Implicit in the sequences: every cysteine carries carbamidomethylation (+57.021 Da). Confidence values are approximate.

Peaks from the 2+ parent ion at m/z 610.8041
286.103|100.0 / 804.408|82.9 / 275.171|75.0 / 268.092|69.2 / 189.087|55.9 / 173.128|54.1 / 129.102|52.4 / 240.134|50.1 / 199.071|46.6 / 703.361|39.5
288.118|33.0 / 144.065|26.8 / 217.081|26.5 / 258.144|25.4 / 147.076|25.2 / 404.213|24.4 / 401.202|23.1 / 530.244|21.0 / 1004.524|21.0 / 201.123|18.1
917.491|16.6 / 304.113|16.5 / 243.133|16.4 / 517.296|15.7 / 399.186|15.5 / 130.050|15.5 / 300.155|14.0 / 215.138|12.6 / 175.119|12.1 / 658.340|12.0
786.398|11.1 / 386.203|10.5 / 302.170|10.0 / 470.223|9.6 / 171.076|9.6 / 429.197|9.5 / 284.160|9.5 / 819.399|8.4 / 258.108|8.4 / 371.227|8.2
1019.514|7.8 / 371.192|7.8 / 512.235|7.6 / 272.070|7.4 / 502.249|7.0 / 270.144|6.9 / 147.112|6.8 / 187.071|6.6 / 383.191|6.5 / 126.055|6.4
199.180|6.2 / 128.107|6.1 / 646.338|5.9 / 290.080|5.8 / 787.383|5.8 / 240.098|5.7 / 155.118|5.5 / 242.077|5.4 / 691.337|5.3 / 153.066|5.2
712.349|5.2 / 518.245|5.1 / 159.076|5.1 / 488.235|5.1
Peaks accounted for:
147.08	y(1)
275.17	y(2)
404.21	y(3)
517.30	y(4)
646.34	y(5)
703.36	y(6)
804.41	y(7)
917.49	y(8)
1004.52	y(9)
217.08	b(2)
304.11	b(3)
518.25	b(5)
130.05	y(1)-NH3
258.14	y(2)-NH3
386.20	y(3)-H2O
786.40	y(7)-H2O
787.38	y(7)-NH3
199.07	b(2)-H2O
286.10	b(3)-H2O
399.19	b(4)-H2O
189.09	a(2)
159.08	internal TG
173.13	internal SI-CO
187.07	internal GE
201.12	internal SI
215.14	internal IT
243.13	internal EL
284.16	internal TSI-H2O
288.12	internal TGE
300.16	internal GEL
302.17	internal TSI
371.23	internal LEK
401.20	internal ITGE
429.20	internal GELE
Peptide matches:
  DTSITGELEKQ (99%)
Mods: none; Elemental formula: C50H85N13O22; Calculated mass: 1219.5932 Da; Matched intensity: 68%; Cleavages seen: 9 of 10; Protein: Myosin-11 (MYH11, P35749); Protein's organism: Homo sapiens; Residues the ladder does not order: D1-T2

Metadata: The origin of the sample is Homo sapiens. Which fragmentation method? HCD.